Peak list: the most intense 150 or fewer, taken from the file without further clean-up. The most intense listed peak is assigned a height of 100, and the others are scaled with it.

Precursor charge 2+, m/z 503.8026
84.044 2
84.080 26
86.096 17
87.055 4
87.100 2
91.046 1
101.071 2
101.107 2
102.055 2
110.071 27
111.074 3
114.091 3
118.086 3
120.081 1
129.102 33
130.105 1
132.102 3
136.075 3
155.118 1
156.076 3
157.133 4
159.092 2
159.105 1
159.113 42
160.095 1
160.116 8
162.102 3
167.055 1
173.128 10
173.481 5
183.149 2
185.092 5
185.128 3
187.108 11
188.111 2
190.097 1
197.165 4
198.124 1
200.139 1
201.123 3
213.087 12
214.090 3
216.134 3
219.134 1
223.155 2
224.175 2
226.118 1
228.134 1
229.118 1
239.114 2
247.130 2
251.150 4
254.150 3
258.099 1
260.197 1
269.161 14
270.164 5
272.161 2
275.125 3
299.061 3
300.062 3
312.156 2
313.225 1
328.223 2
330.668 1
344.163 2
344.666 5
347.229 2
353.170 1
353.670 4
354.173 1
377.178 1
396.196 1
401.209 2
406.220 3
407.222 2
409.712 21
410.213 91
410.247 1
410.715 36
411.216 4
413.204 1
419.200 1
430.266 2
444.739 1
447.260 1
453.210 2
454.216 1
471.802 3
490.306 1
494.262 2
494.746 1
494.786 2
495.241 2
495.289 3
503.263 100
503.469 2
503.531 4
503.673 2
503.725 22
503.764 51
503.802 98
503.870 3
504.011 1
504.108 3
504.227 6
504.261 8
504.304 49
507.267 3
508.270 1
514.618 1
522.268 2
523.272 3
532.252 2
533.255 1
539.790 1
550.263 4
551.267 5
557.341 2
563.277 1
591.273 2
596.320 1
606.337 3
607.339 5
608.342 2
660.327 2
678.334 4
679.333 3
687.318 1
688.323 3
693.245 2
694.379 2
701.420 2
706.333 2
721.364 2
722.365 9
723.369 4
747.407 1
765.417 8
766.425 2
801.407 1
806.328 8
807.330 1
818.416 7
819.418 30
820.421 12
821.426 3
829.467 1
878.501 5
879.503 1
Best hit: KLASIM[+15.9949]SKL 90%
PTMs: oxidation on M6 | Molecular formula: C44H83N11O13S | Share of listed intensity explained: 18% | Cleavages seen: 7 of 8 | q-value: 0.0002 | Species: Homo sapiens | Measured neutral mass: 1005.591 Da
Interpreted peaks: Imm-K-NH3 (84.080); Imm-L/I (86.096); Imm-L/I isotope (87.100); a1 (101.107); y1-H2O (114.091); y1 (132.102); b2-H2O (224.175); y2 (260.197); b3 (313.225); y3 (347.229); y4-CH4SO (430.266); prec-CH4SO²⁺ (471.802); y4 (494.262); prec-NH3²⁺ (495.289); prec²⁺ (503.802); y6 (694.379); y7-CH4SO (701.420); b7 (747.407); y7 (765.417); y7 isotope (766.425); y8 (878.501); y8 isotope (879.503)

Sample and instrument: Taxonomy: Homo sapiens. Sample details: run type: fraction series; strain: SK-N-MC expressing HLA-A*02:01; material: cells; health: Ewing sarcoma; treatment: interferon gamma; dose: 100 IU/mL; time: 24 h; extract: HLA class I peptides (bb7.2 immunoprecipitation); fraction: 4. Protease digestion: not performed. Precursors were fragmented using HCD; instrument: Orbitrap Fusion.